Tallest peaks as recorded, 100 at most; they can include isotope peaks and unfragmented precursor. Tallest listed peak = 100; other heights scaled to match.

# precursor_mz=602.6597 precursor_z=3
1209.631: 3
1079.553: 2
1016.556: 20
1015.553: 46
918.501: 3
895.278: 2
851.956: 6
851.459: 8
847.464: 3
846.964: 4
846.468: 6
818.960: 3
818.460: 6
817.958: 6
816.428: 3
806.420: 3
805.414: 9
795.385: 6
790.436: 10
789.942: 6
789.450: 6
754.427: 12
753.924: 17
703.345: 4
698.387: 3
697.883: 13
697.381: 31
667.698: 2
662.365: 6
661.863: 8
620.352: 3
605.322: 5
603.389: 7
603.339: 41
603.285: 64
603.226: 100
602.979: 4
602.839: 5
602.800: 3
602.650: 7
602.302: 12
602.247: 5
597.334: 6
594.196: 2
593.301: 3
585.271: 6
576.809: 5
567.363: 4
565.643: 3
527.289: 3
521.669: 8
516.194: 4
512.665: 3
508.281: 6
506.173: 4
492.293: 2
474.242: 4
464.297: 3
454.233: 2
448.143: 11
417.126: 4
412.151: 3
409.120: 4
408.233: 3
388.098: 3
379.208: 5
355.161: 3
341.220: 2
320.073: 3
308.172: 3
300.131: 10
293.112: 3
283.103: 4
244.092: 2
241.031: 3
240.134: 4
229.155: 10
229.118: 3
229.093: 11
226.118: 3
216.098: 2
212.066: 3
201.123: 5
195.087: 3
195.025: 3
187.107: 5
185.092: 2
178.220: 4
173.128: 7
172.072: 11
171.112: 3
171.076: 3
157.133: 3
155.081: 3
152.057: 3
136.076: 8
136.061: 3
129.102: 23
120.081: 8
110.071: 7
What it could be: {"NGGAIALGHPLGGSGSRITA": 0.99}
Calculated mass: 1804.9544 Da; Mass error: +1.6 ppm; Explained intensity: 37%; Backbone bonds with an ion: 11 of 19; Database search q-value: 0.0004; From protein: 3-ketoacyl-CoA thiolase, mitochondrial (ACAA2, P42765); Species: Homo sapiens; Observed mass: 1804.957 Da; Residues whose order the peaks leave open: G12-A20
Assigned peaks:
110.071: H immonium
171.112: LG internal
172.072: b2
195.087: GH internal
212.066: b3-17
229.093: b3
283.103: b4-17
300.131: b4
308.172: LGH internal
379.208: ALGH internal
508.281: y11^2
576.809: y12^2
593.301: b14-17^2
597.334: b7
605.322: y13^2
661.863: y14^2
662.365: y14^2 M+1
697.381: y15^2
697.883: y15^2 M+1
698.387: y15^2 M+2
753.924: y16^2
754.427: y16^2 M+1
789.450: y17^2
805.414: y9
806.420: y9 M+1
817.958: y18^2
818.460: y18^2 M+1
818.960: y18^2 M+2
846.468: y19^2
846.964: y19^2 M+1
847.464: y19^2 M+2
918.501: y10
1015.553: y11
1016.556: y11 M+1
1209.631: y13

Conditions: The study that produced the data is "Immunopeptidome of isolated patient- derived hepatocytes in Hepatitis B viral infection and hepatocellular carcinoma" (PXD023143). Derived from Homo sapiens. Sample details: extract: HLA-I bound peptides (immunoprecipitation). The peptides were measured without protease digestion. MS2 spectra: HCD, acquired on Orbitrap Fusion Lumos.